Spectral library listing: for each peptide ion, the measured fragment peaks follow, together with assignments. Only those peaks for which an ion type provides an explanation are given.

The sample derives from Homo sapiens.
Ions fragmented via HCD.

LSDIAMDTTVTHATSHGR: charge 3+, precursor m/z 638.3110
110.072 56 H immonium
173.129 40 a(2)
175.119 46 y(1)
185.129 20 internal IA
201.124 58 b(2)
229.119 12 internal DI
298.140 43 b(3)-H2O
316.151 66 b(3)
387.189 24 internal SDIA
557.278 22 y(5)
584.299 33 y(11)++
628.316 32 y(6)
641.811 22 y(12)++
707.332 40 y(13)++
742.849 100 y(14)++
765.376 50 y(7)
799.395 20 y(15)++
856.907 32 y(16)++
866.419 51 y(8)
900.421 30 y(17)++
1282.609 20 y(12)
Estimated probability: 99%

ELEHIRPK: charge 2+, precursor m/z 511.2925
110.072 31 H immonium
129.103 12 y(1)-H2O
215.139 79 a(2)
226.154 7 y(2)-H2O
243.134 18 b(2)
244.166 18 y(2)
325.707 56 y(5)++
381.225 30 y(6)-H2O++
389.713 8 b(6)++
390.229 51 y(6)++
400.268 60 y(3)
438.240 42 b(7)++
446.774 14 y(7)++
491.223 32 b(4)-H2O
502.287 100 precursor-H2O++
513.347 75 y(4)
650.408 76 y(5)
760.419 12 b(6)-H2O
779.451 50 y(6)
Estimated probability: 99%

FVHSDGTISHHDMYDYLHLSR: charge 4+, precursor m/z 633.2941
110.071 85 H immonium
120.081 25 F immonium
136.076 100 Y immonium
175.119 11 y(1)
219.149 17 a(2)
225.098 10 internal HS
251.150 9 internal LH
253.093 8 internal HD
256.650 31 y(4)++
262.151 14 y(2)
375.234 35 y(3)
384.203 8 b(3)
512.294 54 y(4)
625.379 10 y(5)
716.329 5 y(18)+++
716.659 9 y(18)+++ isotope
788.439 15 y(6)
903.467 14 y(7)
1312.593 10 y(10)
Estimated probability: 99%

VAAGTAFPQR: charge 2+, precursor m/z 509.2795
120.082 8 F immonium
143.118 87 a(2)
171.113 100 b(2)
175.119 33 y(1)
212.103 17 internal AGT-H2O
226.119 15 internal PQ
230.114 6 internal AGT
242.149 11 b(3)
301.150 6 internal AAGT
351.191 20 y(6)-H2O++
379.701 18 y(7)-H2O++
382.212 6 b(5)-H2O
383.204 34 y(3)-NH3
400.231 98 y(3)
415.219 6 y(8)-H2O++
453.245 7 b(6)-H2O
530.272 7 y(4)-NH3
547.300 78 y(4)
719.385 27 y(6)
758.392 16 y(7)-H2O
776.405 63 y(7)
829.432 25 y(8)-H2O
847.444 92 y(8)
900.471 6 y(9)-H2O
918.483 20 y(9)
Estimated probability: 99%

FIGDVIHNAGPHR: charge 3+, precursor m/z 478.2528
110.071 20 H immonium
120.081 100 F immonium
175.119 20 y(1)
233.165 88 a(2)
251.150 6 internal IH
252.109 8 internal HN
261.159 7 b(2)
272.124 25 internal GDV
385.207 5 internal IGDV
386.185 6 y(7)-NH3++
394.699 31 y(7)++
409.231 8 y(3)
451.241 8 y(8)++
466.252 22 y(4)
500.775 7 y(9)++
537.289 26 y(5)
578.289 7 y(11)-NH3++
586.798 18 y(11)++
587.300 20 y(11)++ isotope
634.304 7 y(6)-NH3
651.331 56 y(6)
771.366 5 y(7)-NH3
788.390 48 y(7)
901.472 9 y(8)
Estimated probability: 99%

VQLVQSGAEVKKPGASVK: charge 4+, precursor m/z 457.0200
101.072 22 Q immonium
102.056 11 E immonium
129.103 100 y(1)-H2O
130.087 20 y(1)-NH3
147.113 20 y(1)
211.108 16 b(2)-NH3
216.099 8 internal SGA
228.135 42 b(2)
258.146 7 internal ASV
341.220 16 b(3)
345.142 7 internal SGAE
540.317 7 y(6)-H2O
558.327 45 y(6)
585.852 7 y(12)++
629.370 18 y(13)++
668.414 8 y(7)-H2O
684.390 9 y(14)-H2O++
684.883 20 y(14)-NH3++
686.423 15 y(7)
693.396 7 y(14)++
814.518 12 y(8)
Estimated probability: 99%